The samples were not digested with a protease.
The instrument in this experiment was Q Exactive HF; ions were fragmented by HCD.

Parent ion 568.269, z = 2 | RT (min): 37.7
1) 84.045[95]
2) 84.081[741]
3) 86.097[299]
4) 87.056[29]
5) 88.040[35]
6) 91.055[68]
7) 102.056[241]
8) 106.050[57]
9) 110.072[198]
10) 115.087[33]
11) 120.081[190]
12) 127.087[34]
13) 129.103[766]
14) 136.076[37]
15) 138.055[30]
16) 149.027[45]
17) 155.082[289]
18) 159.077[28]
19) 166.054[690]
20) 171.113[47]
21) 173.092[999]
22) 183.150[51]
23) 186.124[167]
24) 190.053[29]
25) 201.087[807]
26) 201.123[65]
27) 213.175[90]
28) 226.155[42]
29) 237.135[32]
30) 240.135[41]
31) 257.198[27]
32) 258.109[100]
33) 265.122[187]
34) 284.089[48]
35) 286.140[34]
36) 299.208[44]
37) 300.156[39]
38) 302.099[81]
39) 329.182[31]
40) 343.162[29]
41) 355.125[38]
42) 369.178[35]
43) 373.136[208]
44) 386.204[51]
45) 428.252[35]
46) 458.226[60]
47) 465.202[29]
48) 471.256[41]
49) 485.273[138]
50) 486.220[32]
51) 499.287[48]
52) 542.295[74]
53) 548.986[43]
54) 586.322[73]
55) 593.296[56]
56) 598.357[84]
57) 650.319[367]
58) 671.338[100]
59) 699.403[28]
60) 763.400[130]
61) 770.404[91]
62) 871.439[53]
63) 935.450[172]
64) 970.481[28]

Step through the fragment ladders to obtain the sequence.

For the precursor at m/z 568.269 in charge state 2+, the neutral mass is 1134.523 Da.

y series (read from the C-terminus; start 19.018, water plus a proton):
y1 166.054: +147.036 = M(+15.99)
y2 265.122: +99.068 = V
y4 465.202: +200.080 = maybe A + E, or C + P; order not shown
y5 593.296: +128.094 = K
y6 650.319: +57.023 = G
y7 763.400: +113.081 = L/I
y9 935.450: +172.050 = maybe D + G; order not shown
Remainder from the last y ion to MH+: 200.08 = maybe A + E, or C + P; order not shown

Here is the b series, read from the N-terminus and starting from a proton (1.007):
b2 201.087: +200.080 = maybe A + E, or C + P; order not shown
b3 258.109: +57.022 = G
b4 373.136: +115.027 = D
b5 486.220: +113.084 = L/I
b7 671.338: +185.118 = maybe G + K; order not shown
b? 970.481: +299.143 = a gap (residues unknown)
Step from the last b ion to MH+ less water: 147.04 = M(+15.99)

Combined: <gap 200.080>GDLGK<gap 200.080>VM[Oxidation]. These steps give only the mass of each gap. Read L as L or I.

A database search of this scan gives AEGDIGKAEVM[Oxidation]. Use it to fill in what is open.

The gap of 200.080 is AE, calculated 200.080.
The gap of 200.080 is AE, calculated 200.080.
Peptide mass: 1134.523 Da (calculated).

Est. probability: 99%
Fragment matches: 84.05 Imm-E-H2O, 84.08 Imm-K-NH3, 86.10 Imm-L/I, 88.04 Imm-D, 102.06 Imm-E, 166.05 y1, 171.11 internal IG, 173.09 a2, 186.12 internal GK, 201.09 b2, 201.12 y2-CH4SO, 258.11 b3, 265.12 y2, 284.09 internal EGD-H2O, 286.14 internal GDI, 299.21 internal IGK, 300.16 internal AEV, 302.10 internal EGD, 329.18 internal KAE, 343.16 internal GDIG, 355.13 b4-H2O, 373.14 b4, 386.20 internal GKAE, 428.25 internal KAEV, 458.23 a5, 465.20 y4, 486.22 b5, 586.32 y6-CH4SO, 593.30 y5, 650.32 y6, 671.34 b7, 699.40 y7-CH4SO, 763.40 y7, 935.45 y9, 970.48 b10